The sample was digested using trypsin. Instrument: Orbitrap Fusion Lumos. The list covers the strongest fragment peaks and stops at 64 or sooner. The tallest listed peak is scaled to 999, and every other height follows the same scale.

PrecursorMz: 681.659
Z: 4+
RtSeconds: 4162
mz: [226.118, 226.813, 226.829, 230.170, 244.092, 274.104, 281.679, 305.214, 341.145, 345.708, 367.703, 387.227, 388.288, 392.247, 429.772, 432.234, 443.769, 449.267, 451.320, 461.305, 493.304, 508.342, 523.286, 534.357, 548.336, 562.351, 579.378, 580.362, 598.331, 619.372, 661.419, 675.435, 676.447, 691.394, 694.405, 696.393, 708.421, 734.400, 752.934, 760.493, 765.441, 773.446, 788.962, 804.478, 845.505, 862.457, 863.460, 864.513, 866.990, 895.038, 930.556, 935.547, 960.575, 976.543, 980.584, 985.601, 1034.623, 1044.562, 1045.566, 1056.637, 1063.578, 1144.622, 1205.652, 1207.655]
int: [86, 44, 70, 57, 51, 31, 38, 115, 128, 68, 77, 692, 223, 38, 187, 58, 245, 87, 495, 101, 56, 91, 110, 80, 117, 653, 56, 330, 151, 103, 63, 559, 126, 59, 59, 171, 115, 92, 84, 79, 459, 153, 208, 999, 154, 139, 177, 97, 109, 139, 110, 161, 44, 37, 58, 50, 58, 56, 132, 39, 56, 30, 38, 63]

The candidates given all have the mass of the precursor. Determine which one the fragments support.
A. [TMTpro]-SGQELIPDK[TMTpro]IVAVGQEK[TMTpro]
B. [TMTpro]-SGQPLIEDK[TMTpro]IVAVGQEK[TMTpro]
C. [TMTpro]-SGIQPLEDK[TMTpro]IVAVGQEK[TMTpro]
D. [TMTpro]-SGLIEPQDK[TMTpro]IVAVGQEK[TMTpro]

Option: D; peptide: [TMTpro]-SGLIEPQDK[TMTpro]IVAVGQEK[TMTpro].

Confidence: 99%
Annotated peaks: 226.118 is internal PQ | 244.092 is internal QD | 281.679 is y(2)-H2O++ | 305.214 is cleaved tag | 341.145 is internal PQD | 345.708 is y(3)-H2O++ | 392.247 is b(1)+ | 449.267 is b(2)+ | 451.320 is y(1)+ | 534.357 is a(3)+ | 548.336 is internal DK[TMTpro] | 562.351 is b(3)+ | 580.362 is y(2)+ | 661.419 is internal DK[TMTpro]I | 675.435 is b(4)+ | 691.394 is y(3)-NH3+ | 708.421 is y(3)+ | 760.493 is internal DK[TMTpro]IV | 765.441 is y(4)+ | 773.446 is internal PQDK[TMTpro] | 788.962 is b(9)++ | 804.478 is b(5)+ | 845.505 is b(10)++ | 864.513 is y(5)+ | 895.038 is b(11)++ | 930.556 is b(12)++ | 935.547 is y(6)+ | 960.575 is y(12)++ | 985.601 is internal PQDK[TMTpro]IV | 1034.623 is y(7)+ | 1144.622 is b(8)+